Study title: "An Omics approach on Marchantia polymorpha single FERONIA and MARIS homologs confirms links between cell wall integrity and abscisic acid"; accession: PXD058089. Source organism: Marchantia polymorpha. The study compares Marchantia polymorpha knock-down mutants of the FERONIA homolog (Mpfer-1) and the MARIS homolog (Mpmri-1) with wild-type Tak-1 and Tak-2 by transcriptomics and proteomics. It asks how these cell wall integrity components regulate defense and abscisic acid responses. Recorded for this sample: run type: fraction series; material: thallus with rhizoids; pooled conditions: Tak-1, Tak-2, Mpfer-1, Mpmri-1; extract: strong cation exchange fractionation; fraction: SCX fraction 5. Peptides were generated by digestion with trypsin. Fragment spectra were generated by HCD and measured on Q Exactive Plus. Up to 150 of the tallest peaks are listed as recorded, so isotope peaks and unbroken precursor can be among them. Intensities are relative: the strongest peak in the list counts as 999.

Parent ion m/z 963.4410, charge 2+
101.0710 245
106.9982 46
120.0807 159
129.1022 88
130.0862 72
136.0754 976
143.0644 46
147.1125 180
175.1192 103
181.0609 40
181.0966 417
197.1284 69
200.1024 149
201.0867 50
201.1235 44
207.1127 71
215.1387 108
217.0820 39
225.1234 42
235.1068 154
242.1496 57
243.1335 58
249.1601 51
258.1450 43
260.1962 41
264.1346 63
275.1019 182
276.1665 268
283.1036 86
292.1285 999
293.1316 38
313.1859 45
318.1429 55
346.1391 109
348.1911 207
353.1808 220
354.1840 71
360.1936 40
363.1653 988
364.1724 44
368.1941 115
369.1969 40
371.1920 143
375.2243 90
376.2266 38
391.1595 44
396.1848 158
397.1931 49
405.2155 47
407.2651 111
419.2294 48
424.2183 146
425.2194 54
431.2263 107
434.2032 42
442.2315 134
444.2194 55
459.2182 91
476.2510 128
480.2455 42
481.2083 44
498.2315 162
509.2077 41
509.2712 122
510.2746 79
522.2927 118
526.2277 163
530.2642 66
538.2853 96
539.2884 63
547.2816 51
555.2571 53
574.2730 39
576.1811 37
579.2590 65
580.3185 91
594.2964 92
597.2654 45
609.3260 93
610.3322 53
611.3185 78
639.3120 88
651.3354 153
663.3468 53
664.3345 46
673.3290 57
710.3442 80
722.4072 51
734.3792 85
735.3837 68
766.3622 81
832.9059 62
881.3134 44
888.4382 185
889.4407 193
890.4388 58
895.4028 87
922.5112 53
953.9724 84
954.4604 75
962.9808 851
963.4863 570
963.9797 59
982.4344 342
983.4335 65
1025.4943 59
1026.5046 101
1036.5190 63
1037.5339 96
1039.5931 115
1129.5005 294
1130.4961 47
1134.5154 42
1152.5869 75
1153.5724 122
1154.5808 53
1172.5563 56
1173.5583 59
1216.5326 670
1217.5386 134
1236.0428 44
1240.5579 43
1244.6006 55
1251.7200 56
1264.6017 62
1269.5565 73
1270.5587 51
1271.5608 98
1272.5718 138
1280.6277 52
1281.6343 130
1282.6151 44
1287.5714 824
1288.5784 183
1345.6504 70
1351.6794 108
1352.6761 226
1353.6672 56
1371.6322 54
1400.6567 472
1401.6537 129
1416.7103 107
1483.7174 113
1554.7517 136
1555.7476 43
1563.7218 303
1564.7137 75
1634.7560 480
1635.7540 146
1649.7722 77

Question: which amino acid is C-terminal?
K = lysine.

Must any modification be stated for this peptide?
No.

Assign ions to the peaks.
m/z 147.1125: y1
m/z 260.1962: y2
m/z 407.2651: y3
m/z 522.2927: y4
m/z 651.3354: y5
m/z 766.3622: y6
m/z 895.4028: y7
m/z 982.4344: y8
m/z 1129.5005: y9
m/z 1216.5326: y10
m/z 1287.5714: y11
m/z 1400.6567: y12
m/z 1563.7218: y13
m/z 1634.7560: y14
m/z 292.1285: b2
m/z 363.1653: b3
m/z 526.2277: b4
m/z 639.3120: b5
m/z 710.3442: b6
m/z 129.1022: y1-H2O
m/z 130.0862: y1-NH3
m/z 1269.5565: y11-H2O
m/z 275.1019: b2-NH3
m/z 346.1391: b3-NH3
m/z 264.1346: a2
m/z 498.2315: a4
m/z 611.3185: a5
m/z 200.1024: int. QA
m/z 207.1127: int. AY-CO
m/z 217.0820: int. SE
m/z 235.1068: int. AY
m/z 348.1911: int. AYL
m/z 419.2294: int. AYLA
m/z 476.2510: int. QAYL
m/z 101.0710: Imm-Q
m/z 120.0807: Imm-F
m/z 136.0754: Imm-Y
m/z 293.1316: b2 iso1
m/z 364.1724: b3 iso1
m/z 983.4335: y8 iso1
m/z 1130.4961: y9 iso1
m/z 1217.5386: y10 iso1
m/z 1270.5587: y11-H2O iso1
m/z 1288.5784: y11 iso1
m/z 1401.6537: y12 iso1
m/z 1564.7137: y13 iso1
m/z 1635.7540: y14 iso1

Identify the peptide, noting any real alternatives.
YQAYLASFSEDEDFLK
Probability: 99%
Probably mixed in: ELQAMAQDDSILAYVEK (2+, m/z 962.47): b2 243.1335, b3 371.1920, y3 375.2243, b4 442.2315, y4 538.2853, y5 609.3260, y6 722.4072, y11 1280.6277, y12 1351.6794